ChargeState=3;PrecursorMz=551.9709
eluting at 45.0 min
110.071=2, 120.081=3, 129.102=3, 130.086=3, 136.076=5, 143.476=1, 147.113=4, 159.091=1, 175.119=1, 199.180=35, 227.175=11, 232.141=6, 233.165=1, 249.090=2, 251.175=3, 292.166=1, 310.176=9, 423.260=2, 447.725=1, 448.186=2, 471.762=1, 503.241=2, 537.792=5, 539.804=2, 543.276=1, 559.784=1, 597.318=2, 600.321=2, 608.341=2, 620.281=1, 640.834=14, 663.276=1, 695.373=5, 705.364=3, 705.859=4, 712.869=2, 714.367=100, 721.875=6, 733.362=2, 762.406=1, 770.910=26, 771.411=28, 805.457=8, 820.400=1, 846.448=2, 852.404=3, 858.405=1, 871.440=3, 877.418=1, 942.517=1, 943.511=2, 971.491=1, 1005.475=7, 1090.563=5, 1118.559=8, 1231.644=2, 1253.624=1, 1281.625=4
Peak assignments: 120.081 imm F, 129.102 y1-H2O, 130.086 y1-NH3, 136.076 imm Y, 147.113 y1, 199.180 a2, 227.175 b2, 292.166 y2-H2O, 310.176 y2, 423.260 y3, 539.804 y9++, 597.318 y10++, 608.341 y5, 640.834 y11++, 695.373 y6, 705.364 y12-H2O++, 705.859 y12-NH3++, 714.367 y12++, 770.910 y13++, 771.411 y13++ iso1, 846.448 b7, 1231.644 b11
Leading candidate: ILFSDRNISGQIYK - very high
Modified residues: none
Theoretical neutral mass: 1652.8886 Da
Precursor error: +1.4 ppm
Share of listed intensity explained: 75%
Precursor neutral mass: 1652.891 Da
Order not fixed by the main ion series: R6-N7, G10-Q11

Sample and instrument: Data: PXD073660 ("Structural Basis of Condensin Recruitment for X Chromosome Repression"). Sample organism: Caenorhabditis elegans. Recombinant proteins cross-linked with 0.5 mM BS3, cross-linked bands excised from SDS-PAGE, in-gel trypsin digest; Vanquish Neo with 50 cm µPAC Neo column, 60 min gradient; Orbitrap Ascend DDA, stepped HCD. Sample conditions: treatment: BS3 cross-linking; dose: 0.5 mM BS3; extract: in-gel trypsin digest of cross-linked bands. enzyme=trypsin. Data were collected on Orbitrap Ascend.